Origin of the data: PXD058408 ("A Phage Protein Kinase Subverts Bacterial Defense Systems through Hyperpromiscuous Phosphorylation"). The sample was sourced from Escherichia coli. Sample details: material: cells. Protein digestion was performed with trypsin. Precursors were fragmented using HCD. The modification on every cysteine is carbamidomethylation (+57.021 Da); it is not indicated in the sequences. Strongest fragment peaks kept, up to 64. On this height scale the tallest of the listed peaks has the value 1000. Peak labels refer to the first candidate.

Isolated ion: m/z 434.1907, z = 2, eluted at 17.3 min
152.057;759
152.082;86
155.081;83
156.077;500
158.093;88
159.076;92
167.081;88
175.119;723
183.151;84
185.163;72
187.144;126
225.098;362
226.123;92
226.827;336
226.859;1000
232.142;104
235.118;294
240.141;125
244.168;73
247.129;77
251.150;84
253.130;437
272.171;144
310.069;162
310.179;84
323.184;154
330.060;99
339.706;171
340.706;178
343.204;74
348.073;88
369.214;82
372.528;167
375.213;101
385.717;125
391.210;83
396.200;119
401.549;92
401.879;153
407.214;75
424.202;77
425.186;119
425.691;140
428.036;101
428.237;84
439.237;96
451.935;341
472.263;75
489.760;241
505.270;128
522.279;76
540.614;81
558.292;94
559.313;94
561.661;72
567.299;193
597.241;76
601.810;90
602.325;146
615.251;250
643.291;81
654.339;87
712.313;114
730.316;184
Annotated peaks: 156.077: y1+, 253.130: y2+, 643.291: y5+, 730.316: y6+, 225.098: b2+, 615.251: b5+, 712.313: b6+, 235.118: y2-H2O+, 597.241: b5-H2O+, 425.186: prec-H2O++
Likeliest peptide: HSFNEPH [90%]
Chemical formula: C38H50N12O12
Calculated monoisotopic mass: 866.3671 Da
Mass error: -0.3 ppm
Share of listed intensity explained: 22%
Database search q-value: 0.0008
Specificity: one end was not made by the enzyme